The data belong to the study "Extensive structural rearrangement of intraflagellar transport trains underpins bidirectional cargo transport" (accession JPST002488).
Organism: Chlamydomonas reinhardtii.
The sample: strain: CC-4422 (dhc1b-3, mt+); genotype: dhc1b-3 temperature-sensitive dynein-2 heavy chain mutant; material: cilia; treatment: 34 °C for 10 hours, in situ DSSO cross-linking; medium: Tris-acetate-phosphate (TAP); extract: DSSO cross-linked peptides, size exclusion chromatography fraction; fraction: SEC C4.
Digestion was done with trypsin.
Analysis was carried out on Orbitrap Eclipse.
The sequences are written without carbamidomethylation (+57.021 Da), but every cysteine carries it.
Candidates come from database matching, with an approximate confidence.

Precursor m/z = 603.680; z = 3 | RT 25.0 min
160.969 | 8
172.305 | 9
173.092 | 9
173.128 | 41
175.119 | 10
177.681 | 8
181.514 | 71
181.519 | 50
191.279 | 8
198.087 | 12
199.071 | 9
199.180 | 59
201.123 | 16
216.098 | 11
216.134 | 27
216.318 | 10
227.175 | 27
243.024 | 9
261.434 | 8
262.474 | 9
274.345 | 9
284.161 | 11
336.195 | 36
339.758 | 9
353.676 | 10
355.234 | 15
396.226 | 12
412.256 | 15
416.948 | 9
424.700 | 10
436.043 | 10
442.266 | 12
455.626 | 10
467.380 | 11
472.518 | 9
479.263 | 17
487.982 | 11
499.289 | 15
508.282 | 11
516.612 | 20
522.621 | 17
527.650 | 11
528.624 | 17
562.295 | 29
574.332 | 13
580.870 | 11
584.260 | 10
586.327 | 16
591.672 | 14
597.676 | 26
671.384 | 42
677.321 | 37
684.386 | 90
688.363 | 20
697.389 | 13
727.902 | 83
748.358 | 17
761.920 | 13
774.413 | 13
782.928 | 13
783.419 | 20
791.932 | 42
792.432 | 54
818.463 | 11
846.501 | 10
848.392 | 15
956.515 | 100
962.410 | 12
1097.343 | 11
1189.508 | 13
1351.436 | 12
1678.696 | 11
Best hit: LLQSPVSKPSTPTAVQR, very strong, 99%
Modifications: none; Chemical formula: C79H137N23O25; Matched intensity: 50%; Protein: Nephrocystin 3-like N-terminal domain-containing protein (CHLRE_04g222000v5, A0A2K3DUD7); Organism: Chlamydomonas reinhardtii; Precursor neutral mass: 1808.018 Da
Labelled peaks:
| m/z | ion |
|---|---|
| 175.119 | y1 |
| 574.332 | y5 |
| 671.384 | y6 |
| 336.195 | y6++ |
| 956.515 | y9 |
| 586.327 | y11++ |
| 684.386 | y13++ |
| 727.902 | y14++ |
| 791.932 | y15++ |
| 227.175 | b2 |
| 355.234 | b3 |
| 442.266 | b4 |
| 782.928 | y15-H2O++ |
| 783.419 | y15-NH3++ |
| 199.180 | a2 |
| 597.676 | prec-H2O+++ |
| 173.092 | TA internal |
| 198.087 | QS-H2O internal |
| 216.098 | QS internal |
| 216.134 | SK internal |
| 284.161 | SPV internal |
| 412.256 | PVSK internal |
| 792.432 | y15++ iso1 |